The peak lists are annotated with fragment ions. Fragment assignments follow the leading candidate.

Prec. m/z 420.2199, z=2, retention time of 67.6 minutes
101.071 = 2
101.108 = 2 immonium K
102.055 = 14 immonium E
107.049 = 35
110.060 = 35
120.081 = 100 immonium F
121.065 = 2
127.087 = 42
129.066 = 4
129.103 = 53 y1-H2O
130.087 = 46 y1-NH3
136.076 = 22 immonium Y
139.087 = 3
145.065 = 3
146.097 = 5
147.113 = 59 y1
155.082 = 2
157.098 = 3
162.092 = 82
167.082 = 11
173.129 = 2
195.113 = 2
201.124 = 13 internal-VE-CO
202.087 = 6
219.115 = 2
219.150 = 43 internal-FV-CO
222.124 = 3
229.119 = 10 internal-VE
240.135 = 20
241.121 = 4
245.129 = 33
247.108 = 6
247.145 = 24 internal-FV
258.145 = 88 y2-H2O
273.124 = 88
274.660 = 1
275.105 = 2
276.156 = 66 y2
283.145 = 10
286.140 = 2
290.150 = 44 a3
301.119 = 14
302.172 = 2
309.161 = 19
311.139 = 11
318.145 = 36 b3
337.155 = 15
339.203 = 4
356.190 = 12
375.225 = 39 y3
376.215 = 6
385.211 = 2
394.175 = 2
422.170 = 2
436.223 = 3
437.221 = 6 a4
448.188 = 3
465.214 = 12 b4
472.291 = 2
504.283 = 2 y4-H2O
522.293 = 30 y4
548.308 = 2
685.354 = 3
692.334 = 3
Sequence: PYGFVEK (75%) or PGYFVEK (10%)
The peaks leave doubt about the order of one residue pair.
Observed mass: 838.425 Da

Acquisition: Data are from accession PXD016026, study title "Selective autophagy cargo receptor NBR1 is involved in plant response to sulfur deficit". Species of origin: Arabidopsis thaliana. The study asks how the selective autophagy cargo receptor NBR1 acts in the Arabidopsis response to sulfur deficit. For TAP-MS, NBR1-TAP and empty TAP control lines were grown hydroponically in sulfur-sufficient medium or in sulfur-deficient medium for 4 or 10 days. Shoots and roots were analysed separately in biological duplicates to find proteins co-purifying with NBR1. Recorded for this sample: treatment: sulfur sufficient. The protease used was trypsin. Acquisition: HCD on LTQ Orbitrap Velos.